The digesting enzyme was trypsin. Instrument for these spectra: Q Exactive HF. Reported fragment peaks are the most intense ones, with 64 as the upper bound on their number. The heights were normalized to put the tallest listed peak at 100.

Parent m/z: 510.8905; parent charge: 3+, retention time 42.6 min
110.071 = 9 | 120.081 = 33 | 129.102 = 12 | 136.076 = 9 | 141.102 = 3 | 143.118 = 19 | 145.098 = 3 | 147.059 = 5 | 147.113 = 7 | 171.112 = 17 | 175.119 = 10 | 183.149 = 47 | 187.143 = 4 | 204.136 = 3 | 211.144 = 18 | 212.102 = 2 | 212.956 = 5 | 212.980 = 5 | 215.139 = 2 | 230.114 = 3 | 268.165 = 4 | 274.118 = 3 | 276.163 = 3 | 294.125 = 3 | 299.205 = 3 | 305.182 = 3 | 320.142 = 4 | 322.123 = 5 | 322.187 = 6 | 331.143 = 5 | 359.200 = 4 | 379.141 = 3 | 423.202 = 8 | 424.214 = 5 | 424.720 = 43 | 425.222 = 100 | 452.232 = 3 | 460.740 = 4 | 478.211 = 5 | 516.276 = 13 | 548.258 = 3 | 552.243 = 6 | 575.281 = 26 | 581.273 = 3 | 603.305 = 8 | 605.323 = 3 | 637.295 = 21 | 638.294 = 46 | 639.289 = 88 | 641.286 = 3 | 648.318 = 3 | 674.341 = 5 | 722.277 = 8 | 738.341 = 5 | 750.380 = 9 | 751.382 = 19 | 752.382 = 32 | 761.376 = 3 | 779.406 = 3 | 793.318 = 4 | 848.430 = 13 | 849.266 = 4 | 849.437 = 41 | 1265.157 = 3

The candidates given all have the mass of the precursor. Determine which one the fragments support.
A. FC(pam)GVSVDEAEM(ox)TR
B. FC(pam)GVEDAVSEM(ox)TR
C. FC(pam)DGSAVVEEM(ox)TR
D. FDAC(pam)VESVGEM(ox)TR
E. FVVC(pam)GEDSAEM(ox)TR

Option B: FC(pam)GVEDAVSEM(ox)TR.

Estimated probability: 99%
Peaks accounted for:
y5 639.29
immonium F 120.08
y5-CH4SO 575.28
y1 175.12
b6 722.28
y3 423.20
y4 552.24
b2 322.12
y6 738.34
b4 478.21
int. C(pam)GV 331.14
y6-CH4SO 674.34
b7 793.32
y5++ 320.14
b3 379.14
a2 294.13
y2 276.16
y3++ 212.10